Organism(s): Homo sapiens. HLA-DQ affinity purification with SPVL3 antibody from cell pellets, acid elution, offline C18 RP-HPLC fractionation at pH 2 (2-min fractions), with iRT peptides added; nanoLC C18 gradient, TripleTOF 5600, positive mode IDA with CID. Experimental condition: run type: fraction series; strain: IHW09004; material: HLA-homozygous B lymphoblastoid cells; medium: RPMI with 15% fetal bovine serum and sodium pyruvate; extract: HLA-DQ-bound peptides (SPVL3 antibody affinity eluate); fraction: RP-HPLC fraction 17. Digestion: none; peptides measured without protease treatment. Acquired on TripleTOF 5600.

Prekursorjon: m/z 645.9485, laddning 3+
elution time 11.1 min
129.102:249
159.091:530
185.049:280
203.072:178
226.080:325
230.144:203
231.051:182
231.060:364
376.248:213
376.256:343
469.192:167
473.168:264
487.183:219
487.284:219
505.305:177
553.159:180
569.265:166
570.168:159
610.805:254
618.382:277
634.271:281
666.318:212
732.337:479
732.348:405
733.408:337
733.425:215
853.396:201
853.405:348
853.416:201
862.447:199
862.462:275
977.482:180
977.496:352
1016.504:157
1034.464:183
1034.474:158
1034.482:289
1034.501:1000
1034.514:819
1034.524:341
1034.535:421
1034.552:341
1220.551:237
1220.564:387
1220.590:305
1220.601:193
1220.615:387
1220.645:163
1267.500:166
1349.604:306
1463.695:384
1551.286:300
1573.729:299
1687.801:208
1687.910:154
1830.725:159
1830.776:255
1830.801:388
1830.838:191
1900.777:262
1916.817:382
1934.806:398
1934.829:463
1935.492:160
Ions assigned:
y3 +TKK: 376.256
y4 +E: 505.305
y5 +L: 618.382
y6 +D: 733.408
y7 +E: 862.447
y8 +D: 977.482
y9 +G: 1034.501
y10 +W: 1220.590
y10 2+: 610.805
y11 +E: 1349.604
y12 +N: 1463.695
y12 2+: 732.337
y14 2+ +NQ: 853.396
y14 3+: 569.265
b2 +DD: 231.060
b4 +NQ: 473.168
y1-H2O: 129.102
y4-H2O: 487.284
y9-H2O: 1016.504
y11-H2O 2+: 666.318
y13-H2O: 1573.729
y14-H2O: 1687.801
b5-NH3: 570.168
a2: 203.072
imm. W: 159.091
Best hit: DDNQNEWGDEDLETKK (prob. 99%)
Molecular formula: C79H118N22O35 | Mass error: +5.5 ppm | Intensity explained: 40% | Cleavages seen: 11 of 15 | From protein: Neurogenic locus notch homolog protein 1 (NOTCH1, P46531) | Position in protein: 1807-1822 | Taxon: Homo sapiens | Neutral mass: 1934.824 Da | Order not fixed by the main ion series: N3-Q4, T14-K16